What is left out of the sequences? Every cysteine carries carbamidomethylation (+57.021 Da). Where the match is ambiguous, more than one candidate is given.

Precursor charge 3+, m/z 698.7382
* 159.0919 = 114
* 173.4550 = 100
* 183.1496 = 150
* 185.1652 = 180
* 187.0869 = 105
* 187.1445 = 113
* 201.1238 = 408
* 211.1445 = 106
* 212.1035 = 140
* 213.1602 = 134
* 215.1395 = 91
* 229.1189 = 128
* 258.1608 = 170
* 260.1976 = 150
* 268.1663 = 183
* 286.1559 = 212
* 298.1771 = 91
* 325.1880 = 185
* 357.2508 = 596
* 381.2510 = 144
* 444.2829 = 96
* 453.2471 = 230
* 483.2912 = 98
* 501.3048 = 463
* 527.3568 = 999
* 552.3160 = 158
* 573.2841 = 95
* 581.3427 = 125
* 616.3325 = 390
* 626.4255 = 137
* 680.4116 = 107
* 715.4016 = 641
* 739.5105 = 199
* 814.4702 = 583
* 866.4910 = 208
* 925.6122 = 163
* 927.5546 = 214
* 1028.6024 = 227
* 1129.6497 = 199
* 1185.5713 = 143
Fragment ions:
260.1976 y_2
357.2508 y_3
444.2829 y_4
501.3048 y_5
616.3325 y_6
715.4016 y_7
814.4702 y_8
927.5546 y_9
1028.6024 y_10
1129.6497 y_11
286.1559 b_2
866.4910 b_7
258.1608 a_2
183.1496 internal PI-CO
185.1652 internal LV-CO
187.1445 internal TL-CO
201.1238 internal VT
211.1445 internal PI
212.1035 internal PN
213.1602 internal LV
215.1395 internal TL
298.1771 internal SPI
325.1880 internal PNL
453.2471 internal PNLQ
552.3160 internal PNLQV
159.0919 immonium W
Candidate: VWKPNLQVTTLVVN(deam)GSPIK
Match confidence: 0.99
Mods: deamidation on N14 | Formula: C97H160N24O27 | Precursor mass error: +2.0 ppm | Matched intensity: 70% | Backbone bonds with an ion: 12 of 18 | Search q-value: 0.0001 | Taxon: Fusobacterium nucleatum | Neutral mass: 2093.193 Da

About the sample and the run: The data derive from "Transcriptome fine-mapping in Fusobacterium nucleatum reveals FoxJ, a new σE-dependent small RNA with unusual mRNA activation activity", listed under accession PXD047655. Organism(s): Fusobacterium nucleatum subsp. nucleatum ATCC 23726. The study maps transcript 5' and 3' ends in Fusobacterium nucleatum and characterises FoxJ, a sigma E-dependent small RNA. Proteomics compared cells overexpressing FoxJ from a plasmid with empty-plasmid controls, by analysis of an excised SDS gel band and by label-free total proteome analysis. Protease used: trypsin. The fragmentation method was HCD, and the measurements were made on Orbitrap Fusion.